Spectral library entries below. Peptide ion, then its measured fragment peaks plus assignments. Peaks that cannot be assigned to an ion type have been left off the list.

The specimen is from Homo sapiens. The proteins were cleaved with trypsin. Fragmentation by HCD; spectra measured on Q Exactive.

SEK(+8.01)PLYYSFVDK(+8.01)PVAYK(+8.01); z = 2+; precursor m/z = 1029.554
102.056: 3 [imm. E]
120.081: 4 [imm. F]
136.075: 8 [imm. Y]
137.116: 100 [y1-H2O]
155.127: 5 [y1]
189.086: 4 [a2]
217.083: 4 [b2]
268.166: 4 [internal PVA]
318.190: 9 [y2]
335.181: 4 [b3-H2O]
353.187: 4 [b3]
374.208: 12 [internal PLY]
389.226: 10 [y3]
431.231: 3 [internal PVAY]
450.245: 3 [b4]
510.319: 4 [internal K(+8.01)PLY]
563.328: 4 [b5]
585.347: 18 [y5]
721.457: 12 [y6]
726.384: 5 [b6]
836.488: 6 [y7]
853.465: 4 [y14^2+]
853.965: 7 [y14^2+ 13C]
921.527: 3 [y15^2+]
935.549: 3 [y8]
1082.620: 4 [y9]
1169.652: 9 [y10]
1332.712: 10 [y11]
1495.770: 5 [y12]
1705.907: 7 [y14]
P(correct): 0.99